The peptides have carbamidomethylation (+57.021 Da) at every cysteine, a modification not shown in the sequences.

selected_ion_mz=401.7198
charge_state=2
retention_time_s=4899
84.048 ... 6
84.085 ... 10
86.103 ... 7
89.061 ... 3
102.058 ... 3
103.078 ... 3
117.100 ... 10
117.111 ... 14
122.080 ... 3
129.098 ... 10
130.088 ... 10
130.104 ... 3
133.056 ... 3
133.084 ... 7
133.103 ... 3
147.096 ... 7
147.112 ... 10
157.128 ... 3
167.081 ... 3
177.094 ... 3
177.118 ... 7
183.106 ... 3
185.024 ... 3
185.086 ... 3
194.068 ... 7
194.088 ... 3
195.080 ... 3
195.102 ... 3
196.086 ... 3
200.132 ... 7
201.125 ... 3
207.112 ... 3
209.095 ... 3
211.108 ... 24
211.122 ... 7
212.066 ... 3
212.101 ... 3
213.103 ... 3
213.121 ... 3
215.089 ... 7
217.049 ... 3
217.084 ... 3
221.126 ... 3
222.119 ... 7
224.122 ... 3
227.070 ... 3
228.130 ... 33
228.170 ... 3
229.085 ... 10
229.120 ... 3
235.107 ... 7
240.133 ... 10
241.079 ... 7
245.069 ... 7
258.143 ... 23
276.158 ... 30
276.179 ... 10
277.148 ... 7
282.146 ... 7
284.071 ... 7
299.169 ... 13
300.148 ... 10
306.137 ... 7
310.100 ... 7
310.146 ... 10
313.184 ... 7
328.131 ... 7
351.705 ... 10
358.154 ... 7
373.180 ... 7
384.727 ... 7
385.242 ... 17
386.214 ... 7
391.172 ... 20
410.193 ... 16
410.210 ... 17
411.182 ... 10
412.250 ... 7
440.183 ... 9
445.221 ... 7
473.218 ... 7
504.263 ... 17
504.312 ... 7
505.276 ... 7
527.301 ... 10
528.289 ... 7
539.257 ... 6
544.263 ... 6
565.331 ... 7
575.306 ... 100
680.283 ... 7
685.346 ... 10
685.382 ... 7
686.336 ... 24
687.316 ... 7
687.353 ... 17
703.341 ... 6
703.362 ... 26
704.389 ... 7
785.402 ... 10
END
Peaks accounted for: y1+ at 147.112, y2+ at 276.158, y3+ at 391.172, y4+ at 504.263, y5+ at 575.306, y6+ at 703.362, b2+ at 228.130, b3+ at 299.169, b4+ at 412.250, b5+ at 527.301, y1-H2O+ at 129.098, y1-NH3+ at 130.088, y2-H2O+ at 258.143, y3-H2O+ at 373.180, y6-H2O+ at 685.346, y6-NH3+ at 686.336, b2-NH3+ at 211.108, b3-NH3+ at 282.146, a2+ at 200.132, LD-CO internal at 201.125, LD internal at 229.120, ALD internal at 300.148, QAL internal at 313.184, LDE internal at 358.154
Proposed sequence: VQALDEK
Reliability: very strong
Theoretical neutral mass: 801.4232 Da | Mass error: +2.3 ppm | Matched intensity: 46% | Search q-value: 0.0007 | Measured neutral mass: 801.425 Da | Order taken from the database: none

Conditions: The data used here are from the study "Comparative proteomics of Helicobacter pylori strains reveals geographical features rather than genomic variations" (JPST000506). Recorded for this sample: organism: Helicobacter pylori. The digest was prepared with trypsin.